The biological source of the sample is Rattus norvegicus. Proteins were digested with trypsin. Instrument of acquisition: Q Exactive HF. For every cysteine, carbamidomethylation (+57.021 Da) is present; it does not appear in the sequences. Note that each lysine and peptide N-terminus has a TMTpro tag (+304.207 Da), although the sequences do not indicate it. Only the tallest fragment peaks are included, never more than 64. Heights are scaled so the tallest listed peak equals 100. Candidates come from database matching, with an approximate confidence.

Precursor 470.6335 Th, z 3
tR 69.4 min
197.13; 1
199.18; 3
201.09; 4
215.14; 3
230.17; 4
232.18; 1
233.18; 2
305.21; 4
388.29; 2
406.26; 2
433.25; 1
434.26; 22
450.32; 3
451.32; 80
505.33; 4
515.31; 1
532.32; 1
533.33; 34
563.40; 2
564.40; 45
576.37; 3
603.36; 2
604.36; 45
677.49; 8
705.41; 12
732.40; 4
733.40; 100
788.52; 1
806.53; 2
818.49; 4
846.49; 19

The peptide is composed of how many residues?
Length: 7 residues.

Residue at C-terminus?
K, that is, lysine.

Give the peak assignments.
451.32 (y1), 564.40 (y2), 677.49 (y3), 806.53 (y4), 434.26 (b1), 533.33 (b2), 604.36 (b3), 733.40 (b4), 846.49 (b5), 788.52 (y4-H2O), 515.31 (b2-H2O), 406.26 (a1), 505.33 (a2), 576.37 (a3), 705.41 (a4), 818.49 (a5), 201.09 (internal AE), 305.21 (whole tag)

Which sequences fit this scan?
EVAELLK
Reliability: 99%